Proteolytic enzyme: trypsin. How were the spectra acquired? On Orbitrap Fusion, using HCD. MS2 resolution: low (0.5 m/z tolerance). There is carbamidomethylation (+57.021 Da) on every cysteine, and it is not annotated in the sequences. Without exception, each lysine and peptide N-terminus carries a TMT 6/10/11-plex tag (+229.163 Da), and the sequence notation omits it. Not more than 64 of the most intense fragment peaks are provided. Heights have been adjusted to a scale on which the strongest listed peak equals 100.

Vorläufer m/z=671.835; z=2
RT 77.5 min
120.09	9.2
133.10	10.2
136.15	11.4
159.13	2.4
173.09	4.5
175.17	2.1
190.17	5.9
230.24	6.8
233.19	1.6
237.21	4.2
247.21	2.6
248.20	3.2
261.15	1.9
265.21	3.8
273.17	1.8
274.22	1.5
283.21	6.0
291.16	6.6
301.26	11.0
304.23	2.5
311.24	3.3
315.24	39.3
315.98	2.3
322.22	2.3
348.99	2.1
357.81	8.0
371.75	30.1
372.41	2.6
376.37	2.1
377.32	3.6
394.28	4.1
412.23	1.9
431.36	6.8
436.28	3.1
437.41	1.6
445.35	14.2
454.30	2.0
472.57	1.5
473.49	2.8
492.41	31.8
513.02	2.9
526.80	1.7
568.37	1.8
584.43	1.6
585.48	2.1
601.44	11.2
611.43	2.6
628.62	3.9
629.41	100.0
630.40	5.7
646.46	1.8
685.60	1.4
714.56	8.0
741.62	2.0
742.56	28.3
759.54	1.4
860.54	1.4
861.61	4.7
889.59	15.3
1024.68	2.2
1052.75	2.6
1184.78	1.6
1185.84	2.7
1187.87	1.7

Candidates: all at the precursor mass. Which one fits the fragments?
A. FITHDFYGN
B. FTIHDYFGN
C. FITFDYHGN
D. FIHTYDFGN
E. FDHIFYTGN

E: FDHIFYTGN.

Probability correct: 99%
Interpreted peaks: y1 = 133.10, y2 = 190.17, y3 = 291.16, b1 = 377.32, b2 = 492.41, b3 = 629.41, b4 = 742.56, b4 2+ = 371.75, b5 = 889.59, b5 2+ = 445.35, b6 = 1052.75, y2-NH3 = 173.09, y4-H2O = 436.28, b3-H2O = 611.43, a5 = 861.61, a6 = 1024.68, a3 or y5 = 601.44, y6 or a4 = 714.56, imm. F = 120.09, imm. Y = 136.15, b3 isotope = 630.40